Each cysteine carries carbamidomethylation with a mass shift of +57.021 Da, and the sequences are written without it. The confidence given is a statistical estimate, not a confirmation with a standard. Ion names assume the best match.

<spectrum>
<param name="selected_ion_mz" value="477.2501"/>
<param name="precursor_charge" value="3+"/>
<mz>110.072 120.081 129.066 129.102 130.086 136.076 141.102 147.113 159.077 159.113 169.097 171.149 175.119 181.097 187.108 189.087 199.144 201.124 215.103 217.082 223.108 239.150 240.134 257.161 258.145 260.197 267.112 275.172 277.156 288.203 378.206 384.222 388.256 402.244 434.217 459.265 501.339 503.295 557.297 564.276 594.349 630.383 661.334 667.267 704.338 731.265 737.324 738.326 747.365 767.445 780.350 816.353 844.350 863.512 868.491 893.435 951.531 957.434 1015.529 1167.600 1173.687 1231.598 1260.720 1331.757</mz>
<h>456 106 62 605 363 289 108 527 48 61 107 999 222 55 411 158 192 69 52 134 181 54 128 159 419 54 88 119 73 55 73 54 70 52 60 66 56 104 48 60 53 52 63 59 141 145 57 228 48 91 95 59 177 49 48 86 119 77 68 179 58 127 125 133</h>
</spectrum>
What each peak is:
147.113: y1 +K
275.172: y2 +Q
388.256: y3 +I
501.339: y4 +L
630.383: y5 +E
767.445: y6 +H
384.222: y6^2
868.491: y7 +T
1015.529: y8 +M[Oxidation]
1231.598: y10 +SE
199.144: b2 +VV
129.102: y1-H2O
130.086: y1-NH3
257.161: y2-H2O
258.145: y2-NH3
951.531: y8-CH4SO
564.276: y9-NH3^2
1167.600: y10-CH4SO
171.149: a2
110.072: imm(H)
Proposed peptides:
- VVSEM[Oxidation]THELIQK (prob. 0.99)
PTMs: oxidation on M5; Chemical formula: C61H104N16O21S; Theoretical neutral mass: 1428.7283 Da; Precursor mass error: +0.1 ppm; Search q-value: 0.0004

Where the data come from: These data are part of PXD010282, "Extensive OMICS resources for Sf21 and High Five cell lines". Species in the dataset: Spodoptera frugiperda and Trichoplusia ni. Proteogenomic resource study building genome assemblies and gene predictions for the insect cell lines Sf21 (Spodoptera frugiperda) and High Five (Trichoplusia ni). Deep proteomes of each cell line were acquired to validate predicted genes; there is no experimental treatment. The proteins were cleaved with trypsin. Where isotope peaks gave a fragment's charge, it was converted to its singly charged m/z.